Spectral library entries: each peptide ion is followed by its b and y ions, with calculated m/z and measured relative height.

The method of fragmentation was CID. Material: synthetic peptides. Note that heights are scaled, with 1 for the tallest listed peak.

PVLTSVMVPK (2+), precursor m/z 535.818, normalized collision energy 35
mz 197.128 abund 0.23 b2 | mz 244.166 abund 0.19 y2 | mz 310.213 abund 0.11 b3 | mz 343.234 abund 0.06 y3 | mz 381.215 abund 0.01 y7(2+) | mz 411.260 abund 0.08 b4 | mz 437.757 abund 0.02 y8(2+) | mz 474.274 abund 0.06 y4 | mz 487.291 abund 0.03 y9(2+) | mz 498.292 abund 0.04 b5
mz 573.343 abund 0.07 y5 | mz 597.361 abund 0.03 b6 | mz 660.375 abund 0.19 y6 | mz 728.401 abund 0.07 b7 | mz 761.423 abund 0.44 y7 | mz 827.470 abund 0.09 b8 | mz 874.507 abund 1.00 y8 | mz 924.522 abund 0.02 b9 | mz 973.575 abund 0.06 y9

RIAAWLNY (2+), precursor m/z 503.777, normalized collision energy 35
mz 182.081 abund 0.27 y1 | mz 270.192 abund 0.03 b2 | mz 296.124 abund 0.44 y2 | mz 299.677 abund 0.03 b5(2+) | mz 341.230 abund 0.08 b3 | mz 356.219 abund 0.23 b6(2+) | mz 409.208 abund 0.46 y3 | mz 412.267 abund 0.26 b4 | mz 413.240 abund 0.49 b7(2+) | mz 595.287 abund 0.17 y4
mz 598.346 abund 0.92 b5 | mz 666.325 abund 0.05 y5 | mz 711.430 abund 1.00 b6 | mz 737.362 abund 0.03 y6 | mz 825.473 abund 0.92 b7

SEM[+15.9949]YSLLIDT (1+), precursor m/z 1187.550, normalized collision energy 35
mz 364.117 abund 0.02 b3 | mz 527.181 abund 0.03 b4 | mz 574.345 abund 0.01 y5 | mz 614.213 abund 0.03 b5 | mz 661.377 abund 0.01 y6 | mz 727.297 abund 0.13 b6 | mz 824.440 abund 0.03 y7 | mz 840.381 abund 0.57 b7 | mz 953.465 abund 1.00 b8 | mz 971.475 abund 0.01 y8
mz 1068.492 abund 0.32 b9

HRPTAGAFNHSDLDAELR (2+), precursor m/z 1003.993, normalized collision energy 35
mz 288.203 abund 0.12 y2 | mz 294.167 abund 0.05 b2 | mz 488.283 abund 0.78 y4 | mz 563.305 abund 0.01 b5 | mz 603.310 abund 0.04 y5 | mz 620.326 abund 0.01 b6 | mz 646.300 abund 0.03 b12(2+) | mz 691.363 abund 0.02 b7 | mz 702.842 abund 0.02 b13(2+) | mz 716.394 abund 0.87 y6
mz 760.355 abund 0.06 b14(2+) | mz 795.874 abund 0.02 b15(2+) | mz 831.421 abund 0.05 y7 | mz 838.432 abund 0.04 b8 | mz 857.413 abund 0.11 y16(2+) | mz 860.395 abund 0.12 b16(2+) | mz 916.937 abund 0.12 b17(2+) | mz 918.453 abund 0.08 y8 | mz 935.464 abund 0.06 y17(2+) | mz 952.475 abund 0.10 b9
mz 1055.512 abund 0.08 y9 | mz 1089.534 abund 0.06 b10 | mz 1169.555 abund 0.04 y10 | mz 1176.566 abund 0.01 b11 | mz 1291.593 abund 1.00 b12 | mz 1316.623 abund 0.03 y11 | mz 1387.660 abund 0.03 y12 | mz 1404.677 abund 0.04 b13 | mz 1444.682 abund 0.05 y13 | mz 1515.719 abund 0.02 y14
mz 1519.704 abund 0.93 b14 | mz 1590.741 abund 0.02 b15 | mz 1713.819 abund 0.45 y16 | mz 1719.783 abund 0.27 b16 | mz 1832.867 abund 0.09 b17

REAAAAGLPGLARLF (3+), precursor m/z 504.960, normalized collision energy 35
mz 166.086 abund 0.04 y1 | mz 279.170 abund 0.03 y2 | mz 314.164 abund 0.03 b7(2+) | mz 357.188 abund 0.06 b3 | mz 370.706 abund 0.25 b8(2+) | mz 387.237 abund 1.00 y7(2+) | mz 419.233 abund 0.03 b9(2+) | mz 428.225 abund 0.01 b4 | mz 435.271 abund 0.03 y3 | mz 443.779 abund 0.02 y8(2+)
mz 447.743 abund 0.06 b10(2+) | mz 472.290 abund 0.02 y9(2+) | mz 539.804 abund 0.07 b12(2+) | mz 570.299 abund 0.01 b6 | mz 617.854 abund 0.11 b13(2+) | mz 619.393 abund 0.02 y5 | mz 627.321 abund 0.16 b7 | mz 674.396 abund 0.19 b14(2+) | mz 676.414 abund 0.03 y6 | mz 740.405 abund 0.35 b8
mz 773.467 abund 0.27 y7 | mz 894.479 abund 0.01 b10

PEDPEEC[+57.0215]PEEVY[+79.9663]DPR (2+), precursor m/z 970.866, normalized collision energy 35
mz 272.172 abund 0.08 y2 | mz 342.130 abund 0.10 b3 | mz 387.199 abund 0.02 y3 | mz 439.182 abund 0.03 b4 | mz 568.225 abund 0.11 b5 | mz 630.228 abund 0.12 y4 | mz 687.258 abund 0.01 y10(2+) | mz 697.268 abund 0.17 b6 | mz 729.297 abund 0.14 y5 | mz 751.779 abund 0.04 y11(2+)
mz 800.305 abund 0.36 y12(2+) | mz 857.298 abund 0.78 b7 | mz 858.339 abund 0.16 y6 | mz 922.340 abund 0.30 y14(2+) | mz 954.351 abund 0.25 b8 | mz 987.382 abund 0.01 y7 | mz 1083.394 abund 0.06 b9 | mz 1084.435 abund 0.50 y8 | mz 1212.436 abund 0.12 b10 | mz 1244.465 abund 0.18 y9
mz 1311.505 abund 0.14 b11 | mz 1373.508 abund 0.04 y10 | mz 1554.534 abund 0.06 b12 | mz 1599.603 abund 0.18 y12 | mz 1669.561 abund 1.00 b13 | mz 1714.630 abund 0.02 y13

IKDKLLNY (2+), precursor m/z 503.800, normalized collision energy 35
mz 182.081 abund 0.12 y1 | mz 242.186 abund 0.14 b2 | mz 243.158 abund 0.02 b4(2+) | mz 296.124 abund 0.13 y2 | mz 357.213 abund 0.08 b3 | mz 383.211 abund 0.01 y6(2+) | mz 409.208 abund 0.04 y3 | mz 413.263 abund 0.35 b7(2+) | mz 447.258 abund 0.52 y7(2+) | mz 485.308 abund 0.10 b4
mz 522.292 abund 0.03 y4 | mz 598.392 abund 0.08 b5 | mz 650.387 abund 0.11 y5 | mz 711.476 abund 0.29 b6 | mz 765.414 abund 1.00 y6 | mz 825.519 abund 0.13 b7 | mz 893.509 abund 0.07 y7

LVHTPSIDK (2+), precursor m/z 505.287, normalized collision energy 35
mz 213.160 abund 0.03 b2 | mz 262.140 abund 0.01 y2 | mz 350.219 abund 0.11 b3 | mz 399.211 abund 1.00 y7(2+) | mz 432.235 abund 0.01 b8(2+) | mz 448.745 abund 0.05 y8(2+) | mz 451.266 abund 0.05 b4 | mz 559.309 abund 0.13 y5 | mz 660.356 abund 0.18 y6 | mz 797.415 abund 0.13 y7
mz 863.462 abund 0.04 b8

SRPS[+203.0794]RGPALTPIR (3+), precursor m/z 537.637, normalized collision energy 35
mz 175.119 abund 0.12 y1 | mz 244.140 abund 0.07 b2 | mz 385.256 abund 0.04 y3 | mz 394.206 abund 0.15 b5(2+) | mz 412.753 abund 0.02 y8(2+) | mz 422.717 abund 0.07 b6(2+) | mz 471.244 abund 0.03 b7(2+) | mz 486.303 abund 0.07 y4 | mz 490.804 abund 0.03 y9(2+) | mz 506.762 abund 0.05 b8(2+)
mz 563.304 abund 0.04 b9(2+) | mz 599.388 abund 0.06 y5 | mz 613.828 abund 0.28 b10(2+) | mz 631.305 abund 0.03 b4 | mz 662.354 abund 0.05 b11(2+) | mz 670.425 abund 0.02 y6 | mz 684.386 abund 1.00 y11(2+) | mz 718.896 abund 0.95 b12(2+) | mz 767.477 abund 0.07 y7 | mz 824.499 abund 0.15 y8

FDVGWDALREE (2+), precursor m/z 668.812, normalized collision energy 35
mz 263.103 abund 0.14 b2 | mz 277.103 abund 0.07 y2 | mz 362.171 abund 0.10 b3 | mz 419.193 abund 0.10 b4 | mz 433.204 abund 0.62 y3 | mz 530.764 abund 0.14 b9(2+) | mz 537.764 abund 0.59 y9(2+) | mz 546.288 abund 0.34 y4 | mz 595.278 abund 0.45 y10(2+) | mz 605.272 abund 0.48 b5
mz 617.325 abund 0.41 y5 | mz 720.299 abund 0.21 b6 | mz 732.352 abund 1.00 y6 | mz 791.336 abund 0.14 b7 | mz 904.420 abund 0.38 b8 | mz 918.432 abund 0.38 y7 | mz 975.453 abund 0.79 y8 | mz 1060.521 abund 0.48 b9 | mz 1074.521 abund 0.31 y9 | mz 1189.548 abund 0.14 y10

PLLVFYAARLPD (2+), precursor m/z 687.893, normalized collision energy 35
mz 211.144 abund 0.06 b2 | mz 231.098 abund 0.29 y2 | mz 324.228 abund 0.14 b3 | mz 344.182 abund 0.15 y3 | mz 423.297 abund 0.17 b4 | mz 476.748 abund 0.01 y8(2+) | mz 500.283 abund 0.20 y4 | mz 516.305 abund 0.29 b9(2+) | mz 526.282 abund 0.02 y9(2+) | mz 570.365 abund 0.18 b5
mz 571.320 abund 0.28 y5 | mz 572.847 abund 0.25 b10(2+) | mz 621.374 abund 0.19 b11(2+) | mz 639.366 abund 0.02 y11(2+) | mz 642.357 abund 0.26 y6 | mz 733.428 abund 0.15 b6 | mz 804.465 abund 0.15 b7 | mz 805.420 abund 0.42 y7 | mz 875.503 abund 0.15 b8 | mz 952.489 abund 0.52 y8
mz 1031.604 abund 0.40 b9 | mz 1051.557 abund 0.18 y9 | mz 1144.688 abund 1.00 b10 | mz 1164.641 abund 0.12 y10

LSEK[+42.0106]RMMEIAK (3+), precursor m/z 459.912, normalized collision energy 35
mz 147.113 abund 0.02 y1 | mz 201.123 abund 0.09 b2 | mz 218.150 abund 0.01 y2 | mz 328.690 abund 0.02 b5(2+) | mz 330.166 abund 0.01 b3 | mz 331.234 abund 0.03 y3 | mz 394.210 abund 0.02 b6(2+) | mz 439.733 abund 0.07 y7(2+) | mz 524.252 abund 0.19 b8(2+) | mz 580.794 abund 0.06 b9(2+)
mz 589.307 abund 1.00 y9(2+) | mz 591.317 abund 0.04 y5 | mz 616.312 abund 0.02 b10(2+) | mz 632.823 abund 0.95 y10(2+) | mz 722.358 abund 0.01 y6